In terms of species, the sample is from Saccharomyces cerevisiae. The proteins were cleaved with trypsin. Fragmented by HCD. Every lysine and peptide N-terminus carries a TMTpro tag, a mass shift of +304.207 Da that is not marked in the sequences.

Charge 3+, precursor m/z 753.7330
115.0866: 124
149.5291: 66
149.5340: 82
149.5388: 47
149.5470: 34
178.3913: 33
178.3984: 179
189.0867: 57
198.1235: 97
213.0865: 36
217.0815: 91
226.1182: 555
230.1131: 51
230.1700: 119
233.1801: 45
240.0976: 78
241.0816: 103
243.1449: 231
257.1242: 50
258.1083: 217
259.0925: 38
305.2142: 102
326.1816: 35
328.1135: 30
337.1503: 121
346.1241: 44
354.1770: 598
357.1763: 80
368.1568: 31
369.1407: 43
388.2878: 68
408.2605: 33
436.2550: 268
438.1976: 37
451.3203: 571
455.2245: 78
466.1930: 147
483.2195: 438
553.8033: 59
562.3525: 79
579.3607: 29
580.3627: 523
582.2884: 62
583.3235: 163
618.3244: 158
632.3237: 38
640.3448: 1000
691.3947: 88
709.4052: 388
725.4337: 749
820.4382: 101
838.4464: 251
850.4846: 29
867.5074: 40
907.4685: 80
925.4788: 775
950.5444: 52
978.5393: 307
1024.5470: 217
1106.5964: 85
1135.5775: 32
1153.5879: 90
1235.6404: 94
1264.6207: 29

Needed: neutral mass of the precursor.
2258.177 Da. Working: subtract the proton mass 1.00728 from the m/z, then multiply by 3.

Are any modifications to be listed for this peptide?
Negative.

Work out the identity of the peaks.
* 451.32 = y1
* 580.36 = y2
* 709.41 = y3
* 838.45 = y4
* 925.48 = y5
* 1024.55 = y6
* 1153.59 = y7
* 436.26 = b1
* 583.32 = b2
* 640.34 = b3
* 850.48 = b5
* 978.54 = b6
* 1106.60 = b7
* 1235.64 = b8
* 562.35 = y2-H2O
* 691.39 = y3-H2O
* 820.44 = y4-H2O
* 907.47 = y5-H2O
* 1135.58 = y7-H2O
* 1264.62 = y8-NH3
* 632.32 = y8-H2O++
* 408.26 = a1
* 950.54 = a6
* 189.09 = internal-SE-CO
* 198.12 = internal-PQ-CO
* 217.08 = internal-SE
* 226.12 = internal-PQ
* 230.11 = internal-QE-CO
* 240.10 = internal-QE-H2O
* 241.08 = internal-EE-H2O
* 257.12 = internal-QQ
* 258.11 = internal-QE
* 259.09 = internal-EE
* 328.11 = internal-SEE-H2O
* 346.12 = internal-SEE
* 354.18 = internal-PQQ
* 357.18 = internal-QEV
* 483.22 = internal-PQQE
* 582.29 = internal-PQQEV
* 305.21 = whole tag

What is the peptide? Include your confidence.
MFGLPQQEVSEEEK
Assignment confidence: secure
Other candidates: none close